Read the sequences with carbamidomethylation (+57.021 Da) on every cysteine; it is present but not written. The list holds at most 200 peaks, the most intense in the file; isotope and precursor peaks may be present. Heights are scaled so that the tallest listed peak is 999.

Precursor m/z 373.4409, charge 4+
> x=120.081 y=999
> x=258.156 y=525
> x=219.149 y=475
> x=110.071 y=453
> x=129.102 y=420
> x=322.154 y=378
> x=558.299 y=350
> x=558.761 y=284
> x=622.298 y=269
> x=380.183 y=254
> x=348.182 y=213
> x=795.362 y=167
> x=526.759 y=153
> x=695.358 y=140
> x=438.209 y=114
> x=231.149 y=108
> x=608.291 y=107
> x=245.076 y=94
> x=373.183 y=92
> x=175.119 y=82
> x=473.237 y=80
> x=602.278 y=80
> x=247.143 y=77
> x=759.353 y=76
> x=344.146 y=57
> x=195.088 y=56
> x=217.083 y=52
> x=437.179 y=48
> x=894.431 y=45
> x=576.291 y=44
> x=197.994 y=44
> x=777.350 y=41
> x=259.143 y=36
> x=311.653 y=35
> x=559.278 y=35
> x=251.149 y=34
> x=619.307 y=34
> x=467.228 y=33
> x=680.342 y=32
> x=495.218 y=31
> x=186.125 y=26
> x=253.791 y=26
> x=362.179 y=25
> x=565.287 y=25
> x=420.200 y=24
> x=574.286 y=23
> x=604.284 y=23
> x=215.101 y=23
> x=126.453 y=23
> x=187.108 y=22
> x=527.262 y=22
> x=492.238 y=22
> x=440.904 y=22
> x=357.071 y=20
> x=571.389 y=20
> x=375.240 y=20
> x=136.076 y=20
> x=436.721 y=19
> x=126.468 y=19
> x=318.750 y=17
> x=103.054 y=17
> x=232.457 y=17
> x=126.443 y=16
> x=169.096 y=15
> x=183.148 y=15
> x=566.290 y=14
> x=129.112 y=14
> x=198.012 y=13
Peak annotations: 175.119: y1 +R; 322.154: y2 +M(+15.99); 437.179: y3 +D; 565.287: y4 +K; 622.298: y5 +G; 311.653: y5²⁺; 759.353: y6 +H; 380.183: y6²⁺; 253.791: y6³⁺; 436.721: y7²⁺ +L; 558.761: y9²⁺ +DE; 608.291: y10²⁺ +V; 375.240: b3 +KFV; 619.307: b5 +DE; 373.183: y3-CH4SO; 558.299: y5-CH4SO; 604.284: y5-H2O; 695.358: y6-CH4SO; 348.182: y6-CH4SO²⁺; 492.238: y8-H2O²⁺; 526.759: y9-CH4SO²⁺; 258.156: b2-H2O; 259.143: b2-NH3; 473.237: b4-NH3; 602.278: b5-NH3; 576.291: b10-H2O²⁺; 186.125: internal GK; 187.108: internal VD-CO; 195.088: internal HG; 215.101: internal VD; 217.083: internal DE-CO; 219.149: internal FV-CO; 245.076: internal DE; 247.143: internal FV; 251.149: internal LH; 344.146: internal VDE; 438.209: internal HGKD; 495.218: internal DELH; 110.071: imm(H); 120.081: imm(F); 129.112: imm(R); 527.262: y9-CH4SO²⁺+i; 566.290: y4+i
Top candidate: KFVDELHGKDM(+15.99)R - confident
PTMs: oxidation on M11; Chemical formula: C64H103N19O20S; Theoretical neutral mass: 1489.7347 Da; Bonds covered: 9 of 11; Protein match: alpha-glucosidase (SMACR_08660, A0A8S8ZKC9); Residues: 335-346; Measured neutral mass: 1489.734 Da; Stretches of unproven order: K1-F2, D4-E5

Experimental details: The sample derives from Sordaria macrospora. The sample: strain: R19027 (wild type); genotype: wild type; genome: PRJNA391581; material: mycelium; time: 7 days; medium: BMM liquid medium; method: trypsin digestion, pH 8. Digestion: trypsin.